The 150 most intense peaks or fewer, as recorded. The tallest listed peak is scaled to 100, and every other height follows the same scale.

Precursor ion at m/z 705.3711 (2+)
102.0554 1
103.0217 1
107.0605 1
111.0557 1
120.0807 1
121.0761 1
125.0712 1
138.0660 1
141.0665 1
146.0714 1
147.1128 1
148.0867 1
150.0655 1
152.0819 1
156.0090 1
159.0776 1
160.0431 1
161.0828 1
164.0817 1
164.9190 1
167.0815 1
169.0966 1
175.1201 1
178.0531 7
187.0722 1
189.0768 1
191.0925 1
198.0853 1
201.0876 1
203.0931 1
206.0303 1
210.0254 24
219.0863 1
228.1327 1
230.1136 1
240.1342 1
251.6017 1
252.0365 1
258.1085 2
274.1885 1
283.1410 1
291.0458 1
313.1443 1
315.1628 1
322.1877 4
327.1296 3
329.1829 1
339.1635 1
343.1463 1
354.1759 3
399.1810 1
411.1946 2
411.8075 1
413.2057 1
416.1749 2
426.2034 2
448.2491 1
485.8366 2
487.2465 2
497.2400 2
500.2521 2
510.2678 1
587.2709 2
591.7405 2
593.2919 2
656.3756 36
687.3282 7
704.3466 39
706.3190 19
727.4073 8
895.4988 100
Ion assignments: y1 147.1128, y8 656.3756, y9 727.4073, y11 895.4988, y11++ 448.2491, b2 159.0776, b3 230.1136, b5 416.1749, b2-H2O 141.0665, b6-H2O 497.2400, int(PA) 169.0966, int(EG) 187.0722, int(AE) 201.0876, int(AGV) 228.1327, int(PAA) 240.1342, int(AEG) 258.1085, int(APGG) 283.1410, int(PGGAA) 354.1759, int(PGGAAG) 411.1946, E immonium 102.0554
Top candidate: ASAEGVPAAPGGAAGVK 0.90
Elemental formula: C60H100N18O21; Monoisotopic mass: 1408.7310 Da; Intensity explained: 54%; Backbone bonds with an ion: 7 of 16; Protein: Uncharacterized protein (CHLRE_09g392430v5, A0A2K3DEA0); Residues: 303-319; Residues the ladder does not order: A1-S2, E4-G5, P7-A8, P10-V16

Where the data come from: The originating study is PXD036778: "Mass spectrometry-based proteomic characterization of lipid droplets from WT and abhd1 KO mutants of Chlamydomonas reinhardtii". Source organism: Chlamydomonas reinhardtii. Sample conditions: material: isolated lipid droplets; treatment: nitrogen starvation; genotype: wild type. Proteins were subjected to digestion with trypsin. Instrument for these spectra: Q Exactive HF.